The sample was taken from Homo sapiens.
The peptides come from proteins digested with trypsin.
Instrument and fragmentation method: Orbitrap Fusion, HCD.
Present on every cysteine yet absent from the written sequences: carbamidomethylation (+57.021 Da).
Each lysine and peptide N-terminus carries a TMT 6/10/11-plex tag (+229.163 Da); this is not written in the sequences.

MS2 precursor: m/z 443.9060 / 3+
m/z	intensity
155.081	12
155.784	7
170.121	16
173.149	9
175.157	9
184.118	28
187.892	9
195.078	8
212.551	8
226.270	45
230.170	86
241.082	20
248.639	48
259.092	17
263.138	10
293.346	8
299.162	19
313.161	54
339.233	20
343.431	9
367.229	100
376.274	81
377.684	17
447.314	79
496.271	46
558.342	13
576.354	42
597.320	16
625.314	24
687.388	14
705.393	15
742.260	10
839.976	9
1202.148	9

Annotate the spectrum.
376.27: y1+
447.31: y2+
576.35: y3+
705.39: y4+
367.23: b1+
184.12: b1++
496.27: b2+
248.64: b2++
625.31: b3+
313.16: b3++
377.68: b4++
558.34: y3-H2O+
687.39: y4-H2O+
339.23: a1+
597.32: a3+
241.08: internal EE-H2O
259.09: internal EE
230.17: whole tag

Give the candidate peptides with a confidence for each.
  HEEEEAK - secure